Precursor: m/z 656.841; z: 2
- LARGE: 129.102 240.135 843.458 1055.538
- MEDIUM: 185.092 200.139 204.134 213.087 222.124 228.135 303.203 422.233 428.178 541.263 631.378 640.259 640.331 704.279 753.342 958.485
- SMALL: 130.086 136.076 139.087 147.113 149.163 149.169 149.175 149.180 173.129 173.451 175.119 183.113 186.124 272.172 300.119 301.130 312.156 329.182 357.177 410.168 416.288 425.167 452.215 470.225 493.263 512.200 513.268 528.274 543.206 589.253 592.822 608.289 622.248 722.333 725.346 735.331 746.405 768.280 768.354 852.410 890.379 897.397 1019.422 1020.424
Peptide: EKPDPDSQIVGK [99%]
Modified residues: none; Chemical formula: C56H93N15O21; Bonds covered: 9 of 11; Neutral mass: 1311.667 Da
Interpreted peaks: 147.113 [y1]; 204.134 [y2]; 303.203 [y3]; 416.288 [y4]; 631.378 [y6]; 746.405 [y7]; 843.458 [y8]; 422.233 [y8++]; 958.485 [y9]; 1055.538 [y10]; 528.274 [y10++]; 470.225 [b4]; 897.397 [b8]; 129.102 [y1-H2O]; 130.086 [y1-NH3]; 186.124 [y2-H2O]; 240.135 [b2-H2O]; 452.215 [b4-H2O]; 300.119 [PDS internal]; 329.182 [SQI internal]; 425.167 [PDPD internal]; 428.178 [PDSQ internal]; 512.200 [PDPDS internal]; 541.263 [PDSQI internal]; 640.259 [PDPDSQ internal]; 640.331 [PDSQIV internal]

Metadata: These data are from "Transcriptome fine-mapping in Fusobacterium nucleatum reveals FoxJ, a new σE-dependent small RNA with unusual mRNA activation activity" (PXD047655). Sampled organism(s): Fusobacterium nucleatum subsp. nucleatum ATCC 23726. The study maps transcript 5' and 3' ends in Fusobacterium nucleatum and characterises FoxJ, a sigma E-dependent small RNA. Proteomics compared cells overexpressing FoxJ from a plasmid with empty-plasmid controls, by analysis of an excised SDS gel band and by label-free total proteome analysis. Sample details: strain: ATCC 23726; material: cells; genome: NZ_CP028109.1. The proteins underwent trypsin digestion. Note that the data were acquired on Orbitrap Fusion with HCD fragmentation.